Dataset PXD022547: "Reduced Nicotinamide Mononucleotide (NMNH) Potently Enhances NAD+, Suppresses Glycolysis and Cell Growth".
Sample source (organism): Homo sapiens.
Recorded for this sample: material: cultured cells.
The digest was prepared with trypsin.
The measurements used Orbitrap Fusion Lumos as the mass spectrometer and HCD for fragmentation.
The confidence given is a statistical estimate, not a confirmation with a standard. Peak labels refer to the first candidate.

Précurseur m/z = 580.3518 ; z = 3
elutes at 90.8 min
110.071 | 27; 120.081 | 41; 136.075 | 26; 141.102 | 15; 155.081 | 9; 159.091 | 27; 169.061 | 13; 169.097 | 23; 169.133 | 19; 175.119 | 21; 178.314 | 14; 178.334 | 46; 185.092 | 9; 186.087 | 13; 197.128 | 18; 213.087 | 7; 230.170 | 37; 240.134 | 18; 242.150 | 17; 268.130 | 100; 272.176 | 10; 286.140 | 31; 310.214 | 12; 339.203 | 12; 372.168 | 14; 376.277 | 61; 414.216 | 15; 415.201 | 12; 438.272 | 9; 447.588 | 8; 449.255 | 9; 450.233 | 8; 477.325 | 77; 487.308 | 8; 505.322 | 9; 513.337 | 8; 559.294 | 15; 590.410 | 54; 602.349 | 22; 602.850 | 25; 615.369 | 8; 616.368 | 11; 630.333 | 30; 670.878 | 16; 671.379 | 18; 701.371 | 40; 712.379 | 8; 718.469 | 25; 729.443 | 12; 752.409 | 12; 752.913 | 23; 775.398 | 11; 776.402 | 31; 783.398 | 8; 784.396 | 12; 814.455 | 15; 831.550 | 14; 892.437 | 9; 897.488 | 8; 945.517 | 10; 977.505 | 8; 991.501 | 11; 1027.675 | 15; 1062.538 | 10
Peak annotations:
376.28	y1 +K[TMT6plex]
477.33	y2 +T
590.41	y3 +L
718.47	y4 +Q
831.55	y5 +L
1027.68	y7 +PV
186.09	b2 +GQ
372.17	b3 +W
712.38	b6 +INL
169.06	b2-NH3
310.21	int LPV
414.22	int WIN
438.27	int INLP
159.09	immonium W
230.17	cleaved tag
Possible peptides:
* GQWINLPVLQLTK[TMT6plex] - secure, 99%
Chemical formula: C79[13C]4H136N19[15N]O20
Calculated mass: 1738.0344 Da
Mass error: -0.5 ppm
Share of listed intensity explained: 31%
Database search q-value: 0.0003
Protein: Aladin (AAAS, Q9NRG9)
Location: 40-52
Neutral mass: 1738.034 Da